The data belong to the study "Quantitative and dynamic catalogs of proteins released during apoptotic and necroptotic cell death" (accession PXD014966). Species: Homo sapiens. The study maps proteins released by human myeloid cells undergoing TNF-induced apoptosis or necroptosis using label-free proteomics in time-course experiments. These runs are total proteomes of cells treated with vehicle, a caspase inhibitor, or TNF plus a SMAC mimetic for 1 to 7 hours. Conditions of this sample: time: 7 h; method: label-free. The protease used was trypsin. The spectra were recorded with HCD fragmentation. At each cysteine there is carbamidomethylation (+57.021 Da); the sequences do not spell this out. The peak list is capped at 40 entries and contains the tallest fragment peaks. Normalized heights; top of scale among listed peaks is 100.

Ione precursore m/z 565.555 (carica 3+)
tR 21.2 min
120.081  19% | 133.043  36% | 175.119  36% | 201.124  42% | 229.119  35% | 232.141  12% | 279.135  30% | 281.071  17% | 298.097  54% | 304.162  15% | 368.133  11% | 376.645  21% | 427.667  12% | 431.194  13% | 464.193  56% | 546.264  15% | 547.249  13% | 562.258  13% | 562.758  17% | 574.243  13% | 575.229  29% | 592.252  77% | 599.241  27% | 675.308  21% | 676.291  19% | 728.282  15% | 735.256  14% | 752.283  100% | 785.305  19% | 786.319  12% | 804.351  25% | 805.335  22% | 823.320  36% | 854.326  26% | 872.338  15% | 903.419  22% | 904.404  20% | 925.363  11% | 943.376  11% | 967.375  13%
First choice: CHPGFEGSACQCER
Confidence in the match: very high, 99%
Chemical formula: C66H99N23O24S3; Calculated mass: 1693.6395 Da; Matched intensity: 67%; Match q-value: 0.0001; Organism: Homo sapiens; Observed mass: 1693.643 Da
Fragment ions:
120.081  19% <immonium F> | 133.043  36% <a_1> | 175.119  36% <y_1> | 201.124  42% <?> | 229.119  35% <?> | 232.141  12% <?> | 279.135  30% <?> | 281.071  17% <?> | 298.097  54% <b_2> | 304.162  15% <y_2> | 368.133  11% <y_5-NH3++> | 376.645  21% <y_5++> | 427.667  12% <b_8-H2O++> | 431.194  13% <int. PGFE> | 464.193  56% <y_3> | 546.264  15% <?> | 547.249  13% <?> | 562.258  13% <?> | 562.758  17% <?> | 574.243  13% <y_4-H2O> | 575.229  29% <y_4-NH3> | 592.252  77% <y_4> | 599.241  27% <b_5> | 675.308  21% <?> | 676.291  19% <?> | 728.282  15% <b_6> | 735.256  14% <y_5-NH3> | 752.283  100% <y_5> | 785.305  19% <b_7> | 786.319  12% <?> | 804.351  25% <?> | 805.335  22% <?> | 823.320  36% <y_6> | 854.326  26% <b_8-H2O> | 872.338  15% <b_8> | 903.419  22% <?> | 904.404  20% <?> | 925.363  11% <b_9-H2O> | 943.376  11% <b_9> | 967.375  13% <y_8>